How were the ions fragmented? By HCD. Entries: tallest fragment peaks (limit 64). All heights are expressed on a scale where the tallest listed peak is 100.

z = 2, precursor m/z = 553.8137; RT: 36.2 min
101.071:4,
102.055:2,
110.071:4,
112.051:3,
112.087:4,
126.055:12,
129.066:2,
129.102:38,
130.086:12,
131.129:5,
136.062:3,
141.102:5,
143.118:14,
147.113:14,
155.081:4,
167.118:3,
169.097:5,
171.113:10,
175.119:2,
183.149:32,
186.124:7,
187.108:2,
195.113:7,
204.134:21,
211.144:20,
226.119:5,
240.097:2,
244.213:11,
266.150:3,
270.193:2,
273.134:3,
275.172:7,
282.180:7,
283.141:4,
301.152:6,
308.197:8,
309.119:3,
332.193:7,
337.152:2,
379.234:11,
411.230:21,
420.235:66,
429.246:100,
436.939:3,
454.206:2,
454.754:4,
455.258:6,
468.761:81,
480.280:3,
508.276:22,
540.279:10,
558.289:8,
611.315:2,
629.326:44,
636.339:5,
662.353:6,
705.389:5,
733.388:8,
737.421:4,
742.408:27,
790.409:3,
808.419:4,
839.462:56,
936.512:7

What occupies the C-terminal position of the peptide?
That is lysine (K).

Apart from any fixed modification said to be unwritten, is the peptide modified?
No, nothing to report.

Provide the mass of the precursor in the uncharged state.
1105.613 Da, calculated as (m/z − 1.00728) × 2.

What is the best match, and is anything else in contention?
VAPPLAEPGAGK, probability 0.99

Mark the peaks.
* 101.071 = int GA-CO
* 102.055 = immonium E
* 129.066 = int GA
* 129.102 = y1-H2O
* 130.086 = y1-NH3
* 141.102 = int AP-CO
* 143.118 = a2
* 147.113 = y1
* 155.081 = int PG
* 167.118 = int PP-CO
* 169.097 = int AP
* 171.113 = b2
* 183.149 = int PL-CO
* 186.124 = y2-H2O
* 187.108 = y2-NH3
* 195.113 = int PP
* 204.134 = y2
* 211.144 = int PL
* 226.119 = int PGA
* 266.150 = int APP
* 275.172 = y3
* 282.180 = int PLA
* 283.141 = int PGAG
* 308.197 = int PPL
* 332.193 = y4
* 379.234 = int APPL
* 411.230 = y9-H2O++
* 420.235 = y9++
* 429.246 = y5
* 468.761 = y10++
* 508.276 = int PPLAE
* 540.279 = y6-H2O
* 558.289 = y6
* 611.315 = y7-H2O
* 629.326 = y7
* 742.408 = y8
* 839.462 = y9
* 936.512 = y10

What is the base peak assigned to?
The annotation at m/z 429.246 is y5, which stands for the last 5 residues (PGAGK), charge 1+.

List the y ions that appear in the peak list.
y1, y2, y3, y4, y5, y6, y7, y8, y9 and y10.

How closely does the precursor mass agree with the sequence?
A theoretical m/z of 553.8139 puts the error at -0.3 ppm.

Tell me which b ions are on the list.
b2.